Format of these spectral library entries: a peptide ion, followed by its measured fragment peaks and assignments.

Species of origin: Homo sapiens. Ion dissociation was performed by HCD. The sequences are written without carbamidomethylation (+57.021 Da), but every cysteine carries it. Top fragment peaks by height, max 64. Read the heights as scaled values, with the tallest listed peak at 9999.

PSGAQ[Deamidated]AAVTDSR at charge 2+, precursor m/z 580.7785
262.150:9999 (y2)|1063.500:8202 (y11)|976.466:6874 (y10)|719.368:6747 (y7)|648.330:5869 (y6)|848.408:4338 (y8)|185.091:3540 (b2)|157.097:2885 (a2)|577.292:2524 (y5)|313.150:2514 (b4)
478.228:2434 (y4)|442.192:2419 (b5)|242.113:2361 (b3)|919.447:1808 (y9)|224.103:1799 (b3-H2O)|285.155:1570 (a4)|513.229:1495 (b6)|408.196:1409|465.153:1376|454.973:1351
733.365:1268|294.951:1205|464.956:724|1073.485:692|584.269:679 (b7)|327.129:565|313.022:483|899.412:474 (b10)|175.119:467 (y1)|414.198:464 (a5)
256.092:459|293.146:457|314.148:442|485.235:421 (a6)|537.131:420|571.769:420 (parent-H2O^2)|272.171:370|169.097:361|418.652:349|308.971:349
400.182:345|311.136:330|414.818:310|116.071:310|384.028:298|232.001:297|196.869:244|245.123:242 (y2-NH3)|213.993:238|155.080:216
137.957:201|114.187:188|132.159:179
ID confidence: very high